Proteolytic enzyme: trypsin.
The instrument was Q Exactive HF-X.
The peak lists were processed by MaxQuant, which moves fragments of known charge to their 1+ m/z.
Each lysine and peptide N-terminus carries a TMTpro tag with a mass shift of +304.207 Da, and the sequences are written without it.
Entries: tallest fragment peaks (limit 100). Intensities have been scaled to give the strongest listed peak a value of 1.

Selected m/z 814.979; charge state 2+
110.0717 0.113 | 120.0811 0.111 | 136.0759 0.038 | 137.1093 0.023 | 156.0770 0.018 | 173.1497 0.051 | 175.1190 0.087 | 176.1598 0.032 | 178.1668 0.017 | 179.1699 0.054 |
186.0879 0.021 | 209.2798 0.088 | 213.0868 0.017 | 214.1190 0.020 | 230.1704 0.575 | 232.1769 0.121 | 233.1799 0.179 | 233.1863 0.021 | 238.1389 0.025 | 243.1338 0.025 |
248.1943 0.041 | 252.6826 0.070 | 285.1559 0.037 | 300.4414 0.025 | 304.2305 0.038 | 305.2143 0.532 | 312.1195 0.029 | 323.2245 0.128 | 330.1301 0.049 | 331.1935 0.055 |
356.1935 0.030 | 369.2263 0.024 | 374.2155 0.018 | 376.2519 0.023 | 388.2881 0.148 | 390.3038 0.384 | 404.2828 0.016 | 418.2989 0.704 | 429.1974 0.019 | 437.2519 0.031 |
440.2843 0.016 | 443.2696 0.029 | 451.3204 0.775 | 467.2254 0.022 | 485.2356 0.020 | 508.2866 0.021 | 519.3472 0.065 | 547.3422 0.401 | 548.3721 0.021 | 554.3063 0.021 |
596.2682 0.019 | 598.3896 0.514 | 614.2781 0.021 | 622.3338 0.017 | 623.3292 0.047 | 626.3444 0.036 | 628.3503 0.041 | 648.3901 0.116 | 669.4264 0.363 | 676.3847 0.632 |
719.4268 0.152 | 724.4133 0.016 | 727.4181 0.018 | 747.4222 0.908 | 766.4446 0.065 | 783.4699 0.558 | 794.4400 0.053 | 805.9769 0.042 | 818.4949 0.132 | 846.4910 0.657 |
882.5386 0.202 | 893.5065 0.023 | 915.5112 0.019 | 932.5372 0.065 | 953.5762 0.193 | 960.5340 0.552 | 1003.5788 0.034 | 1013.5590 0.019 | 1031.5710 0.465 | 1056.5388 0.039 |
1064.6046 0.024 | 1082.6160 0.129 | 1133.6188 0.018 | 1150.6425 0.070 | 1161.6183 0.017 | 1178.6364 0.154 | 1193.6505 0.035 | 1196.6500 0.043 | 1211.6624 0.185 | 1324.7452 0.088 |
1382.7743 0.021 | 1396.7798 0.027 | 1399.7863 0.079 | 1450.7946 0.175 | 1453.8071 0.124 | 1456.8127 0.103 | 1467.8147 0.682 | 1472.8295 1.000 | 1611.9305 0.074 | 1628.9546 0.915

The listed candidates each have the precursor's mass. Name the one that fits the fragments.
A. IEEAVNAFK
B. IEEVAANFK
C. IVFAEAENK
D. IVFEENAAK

Answer: A
b and y ions with a match: 16 for A, 12 for B, 5 for C and 4 for D.

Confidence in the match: 0.99
Fragment annotation:
imm(F)	120.0811
int NA	186.0879
int VN	214.1190
int AVN	285.1559
intact tag	305.2143
int EEA-H2O	312.1195
int EEA	330.1301
int AVNA	356.1935
a1	390.3038
b1	418.2989
int EEAV	429.1974
y1	451.3204
a2	519.3472
b2	547.3422
y2	598.3896
a3	648.3901
y3	669.4264
b3	676.3847
a4	719.4268
b4	747.4222
y4-NH3	766.4446
y4	783.4699
parent-H2O++	805.9769
a5	818.4949
b5	846.4910
y5	882.5386
a6	932.5372
y6	953.5762
b6	960.5340
a7	1003.5788
b7-H2O	1013.5590
b7	1031.5710
y7-H2O	1064.6046
y7	1082.6160
a8	1150.6425
b8-NH3	1161.6183
b8	1178.6364
y8-H2O	1193.6505
y8	1211.6624
parent	1628.9546